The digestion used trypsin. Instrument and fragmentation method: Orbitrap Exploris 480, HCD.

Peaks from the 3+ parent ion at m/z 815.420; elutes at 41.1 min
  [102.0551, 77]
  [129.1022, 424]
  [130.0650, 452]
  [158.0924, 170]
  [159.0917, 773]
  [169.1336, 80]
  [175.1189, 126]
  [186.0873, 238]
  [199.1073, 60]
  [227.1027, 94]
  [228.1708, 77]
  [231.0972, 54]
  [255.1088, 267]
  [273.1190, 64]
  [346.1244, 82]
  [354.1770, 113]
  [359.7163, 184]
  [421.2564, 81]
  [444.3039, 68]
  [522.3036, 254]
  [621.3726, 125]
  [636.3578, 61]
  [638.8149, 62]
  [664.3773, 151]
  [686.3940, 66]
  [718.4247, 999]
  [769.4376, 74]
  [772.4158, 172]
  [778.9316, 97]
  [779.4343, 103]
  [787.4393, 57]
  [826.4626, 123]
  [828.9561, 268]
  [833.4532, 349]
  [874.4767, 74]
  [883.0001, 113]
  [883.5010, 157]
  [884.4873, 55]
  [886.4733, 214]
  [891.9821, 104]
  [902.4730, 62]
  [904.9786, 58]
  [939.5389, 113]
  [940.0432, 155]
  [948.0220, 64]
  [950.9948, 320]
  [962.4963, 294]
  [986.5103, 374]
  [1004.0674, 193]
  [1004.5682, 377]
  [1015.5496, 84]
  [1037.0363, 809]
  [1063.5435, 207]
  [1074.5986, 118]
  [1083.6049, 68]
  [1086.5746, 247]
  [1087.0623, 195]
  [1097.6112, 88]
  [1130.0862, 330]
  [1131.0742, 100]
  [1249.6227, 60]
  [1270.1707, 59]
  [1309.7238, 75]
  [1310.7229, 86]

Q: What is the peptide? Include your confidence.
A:
* NASVTAEDISEPLTWISADRIR, 99%

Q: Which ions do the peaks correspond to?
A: 1037.0363 y18++, 159.0917 immonium W, 986.5103 y17++, 1130.0862 y20++, 950.9948 y16++, 828.9561 y14++, 255.1088 b3-H2O+, 1086.5746 y19++, 186.0873 b2+, 886.4733 y15++, 772.4158 y13++, 158.0924 a2+, 664.3773 y11++, 175.1189 y1+, 354.1770 b4-H2O+, 227.1027 internal EP, 1310.7229 y11-NH3+, 102.0551 immonium E, 444.3039 y3+, 273.1190 b3+, 199.1073 internal EP-CO
Likely also present: VKNIVRELNNEKVDILEWTEDPVTFVR (4+), giving 228.1708 b2+, 421.2564 y3+, 522.3036 y4+, 621.3726 y5+, 718.4247 y6+, 833.4532 y7+, 962.4963 y8+, 1063.5435 y9+, 1249.6227 y10+, 1309.7238 b11+